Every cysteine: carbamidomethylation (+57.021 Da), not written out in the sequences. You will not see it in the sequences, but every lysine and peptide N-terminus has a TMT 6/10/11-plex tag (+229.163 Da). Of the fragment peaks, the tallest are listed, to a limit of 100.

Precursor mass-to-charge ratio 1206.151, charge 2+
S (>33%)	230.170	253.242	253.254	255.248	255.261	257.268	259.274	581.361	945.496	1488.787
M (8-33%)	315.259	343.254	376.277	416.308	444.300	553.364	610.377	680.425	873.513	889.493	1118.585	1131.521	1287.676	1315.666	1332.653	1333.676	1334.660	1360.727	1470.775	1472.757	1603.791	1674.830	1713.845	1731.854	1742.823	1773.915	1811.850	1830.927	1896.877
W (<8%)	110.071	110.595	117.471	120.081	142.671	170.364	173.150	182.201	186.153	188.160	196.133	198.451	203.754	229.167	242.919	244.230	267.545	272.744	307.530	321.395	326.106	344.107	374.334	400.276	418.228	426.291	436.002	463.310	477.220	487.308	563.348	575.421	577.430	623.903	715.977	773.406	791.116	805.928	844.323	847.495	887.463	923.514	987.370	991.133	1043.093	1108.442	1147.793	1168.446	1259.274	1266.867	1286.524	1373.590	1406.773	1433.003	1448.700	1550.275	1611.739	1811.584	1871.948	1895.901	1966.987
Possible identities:
1. LTHVQDQLEQTSAVFSK and a sodium ion in place of a proton (+21.982 Da), position not fixed by the fragments 90%
From protein: Vitellogenin (MGAL_10B083961, A0A8B6F3S5) | Residues: 538-554 | Organism: Mytilus galloprovincialis | Neutral mass: 2410.287 Da
Marked peaks: 110.07 [Imm-H] | 120.08 [Imm-F] | 230.17 [tag ion] | 315.26 [a1] | 343.25 [b1] | 376.28 [y1] | 416.31 [a2] | 426.29 [b2-H2O] | 444.30 [b2] | 463.31 [y2] | 553.36 [a3] | 563.35 [b3-H2O] | 581.36 [b3] | 610.38 [y3] | 680.43 [b4] | 923.51 [b6] | 1315.67 [b9] | 1360.73 [y10] | 1470.78 [y11-H2O] | 1488.79 [y11] | 1603.79 [y12] | 1713.85 [y13-H2O] | 1731.85 [y13] | 1830.93 [y14]

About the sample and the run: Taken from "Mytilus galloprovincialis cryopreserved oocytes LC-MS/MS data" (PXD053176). Sample origin: Mytilus galloprovincialis. Recorded for this sample: material: oocytes; multiplexed conditions: seawater control, DMSO 1.5 M, ethylene glycol 1.5 M, each cryoprotectant with flash freezing or monitored slow freezing; fraction: 6. Protease used: trypsin. Instrument | LTQ Orbitrap Elite.